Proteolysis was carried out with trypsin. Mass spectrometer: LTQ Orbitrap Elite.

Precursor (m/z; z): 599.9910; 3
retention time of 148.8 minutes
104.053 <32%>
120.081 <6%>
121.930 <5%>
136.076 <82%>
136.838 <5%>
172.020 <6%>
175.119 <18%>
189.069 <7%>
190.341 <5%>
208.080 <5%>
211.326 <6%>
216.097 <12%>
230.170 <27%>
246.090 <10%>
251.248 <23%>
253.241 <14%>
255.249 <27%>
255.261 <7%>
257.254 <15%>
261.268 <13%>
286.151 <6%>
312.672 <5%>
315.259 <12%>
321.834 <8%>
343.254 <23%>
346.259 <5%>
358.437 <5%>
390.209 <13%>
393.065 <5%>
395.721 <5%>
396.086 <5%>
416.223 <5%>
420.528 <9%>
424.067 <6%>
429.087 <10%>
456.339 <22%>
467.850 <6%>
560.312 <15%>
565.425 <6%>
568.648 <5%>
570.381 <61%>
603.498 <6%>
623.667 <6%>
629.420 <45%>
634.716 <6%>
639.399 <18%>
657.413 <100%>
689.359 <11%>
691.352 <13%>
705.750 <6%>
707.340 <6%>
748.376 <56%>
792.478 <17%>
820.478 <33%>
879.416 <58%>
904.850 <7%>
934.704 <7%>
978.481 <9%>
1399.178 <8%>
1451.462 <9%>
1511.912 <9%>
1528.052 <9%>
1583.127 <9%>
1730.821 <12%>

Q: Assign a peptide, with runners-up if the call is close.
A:
* (tmt)-LLNSYVMGMGLSQR - 0.99

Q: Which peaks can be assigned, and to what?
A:
104.053 → immonium M
136.076 → immonium Y
175.119 → y1
189.069 → internal-MG
216.097 → internal-SQ
230.170 → whole tag
246.090 → internal-GMG
286.151 → y2-NH3
315.259 → a1
343.254 → b1
390.209 → y3
456.339 → b2
560.312 → y5
570.381 → b3
629.420 → a4
639.399 → b4-H2O
657.413 → b4
691.352 → y6
748.376 → y7
792.478 → a5
820.478 → b5
879.416 → y8
978.481 → y9